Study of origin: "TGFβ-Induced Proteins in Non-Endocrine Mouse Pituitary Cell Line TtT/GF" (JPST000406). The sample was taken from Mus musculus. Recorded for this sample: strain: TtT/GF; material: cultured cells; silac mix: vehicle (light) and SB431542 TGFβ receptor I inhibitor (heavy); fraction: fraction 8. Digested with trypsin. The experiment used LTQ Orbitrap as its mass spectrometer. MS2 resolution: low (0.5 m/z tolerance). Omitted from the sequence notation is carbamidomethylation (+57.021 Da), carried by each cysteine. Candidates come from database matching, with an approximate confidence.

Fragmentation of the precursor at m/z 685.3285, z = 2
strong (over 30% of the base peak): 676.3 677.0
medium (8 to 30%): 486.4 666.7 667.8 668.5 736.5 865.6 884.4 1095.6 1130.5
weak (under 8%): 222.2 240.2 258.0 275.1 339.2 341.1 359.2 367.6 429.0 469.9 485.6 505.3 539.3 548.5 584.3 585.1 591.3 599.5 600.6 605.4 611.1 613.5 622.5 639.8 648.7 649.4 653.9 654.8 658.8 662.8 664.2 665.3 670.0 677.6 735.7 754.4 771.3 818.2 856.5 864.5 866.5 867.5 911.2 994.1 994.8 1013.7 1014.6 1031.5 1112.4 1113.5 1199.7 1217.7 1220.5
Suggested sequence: CNTEEHIFVSK[Label:13C(6)]
Confidence in the match: very high, 99%
Other possibilities: nothing close
PTMs: a heavy SILAC label on K11 | Molecular formula: C52[13C]6H90N16O20S | Calculated mass: 1368.6439 Da | Precursor mass error: -1.1 ppm | Explained intensity: 50% | Bonds covered: 8 of 10 | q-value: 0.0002 | Source protein: Lysosome-associated membrane glycoprotein 1 (Lamp1, P11438) | Location: 327-337 | Taxon: Mus musculus | Precursor neutral mass: 1368.642 Da
Peak labels: 676.3 parent-H2O(2+); 1130.5 b9; 884.4 b7; 486.4 y4; 1095.6 y9; 865.6 y7; 736.5 y6; 1031.5 b8; 1113.5 b9-NH3; 240.2 y2; 867.5 b7-NH3; 599.5 y5; 771.3 b6; 339.2 y3; 1199.7 b10-H2O; 275.1 b2; 856.5 a7; 1217.7 b10; 548.5 y9(2+); 600.6 y5 M+1; 754.4 b6-NH3; 258.0 b2-NH3; 505.3 b4; 359.2 b3-NH3